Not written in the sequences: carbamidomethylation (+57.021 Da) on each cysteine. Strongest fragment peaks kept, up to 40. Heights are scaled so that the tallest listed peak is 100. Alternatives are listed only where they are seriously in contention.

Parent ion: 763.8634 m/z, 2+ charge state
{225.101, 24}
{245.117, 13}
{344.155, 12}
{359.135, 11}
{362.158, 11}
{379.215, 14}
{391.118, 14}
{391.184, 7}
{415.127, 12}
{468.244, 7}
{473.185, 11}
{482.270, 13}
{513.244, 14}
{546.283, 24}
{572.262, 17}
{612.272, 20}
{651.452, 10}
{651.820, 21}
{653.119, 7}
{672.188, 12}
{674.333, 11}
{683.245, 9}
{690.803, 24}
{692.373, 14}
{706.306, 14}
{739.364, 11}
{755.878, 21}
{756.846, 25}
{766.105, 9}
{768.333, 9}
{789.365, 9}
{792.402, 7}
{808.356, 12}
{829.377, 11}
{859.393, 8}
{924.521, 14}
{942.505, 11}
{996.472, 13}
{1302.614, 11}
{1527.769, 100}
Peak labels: y3 +EDK = 391.184, y12 = 1302.614, y12^2+ = 651.820, b2 +SH = 225.101, b3 +H = 362.158, b5 +AL = 546.283, b7 +GA = 674.333, b8 +N[+0.9840] = 789.365, b13^2+ = 690.803, y2-NH3 = 245.117
Best match: SHHALGAN[+0.9840]SFIEDK, probability 95%
Modifications: deamidation on N8 | Elemental formula: C66H99N19O23 | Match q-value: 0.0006 | Protein: Large ribosomal subunit protein bL32 (rpmF, B8GW65) | Protein positions: 18-31 | Species: Caulobacter vibrioides | Measured neutral mass: 1525.712 Da | Residues the ladder does not order: S1-H2, A4-L5, G6-A7, S9-I11, E12-D13

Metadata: The origin of the sample is Caulobacter vibrioides NA1000. Experimental condition: strain: NA1000; material: whole cells. Proteins were subjected to digestion with trypsin. Analysis was carried out on timsTOF Pro.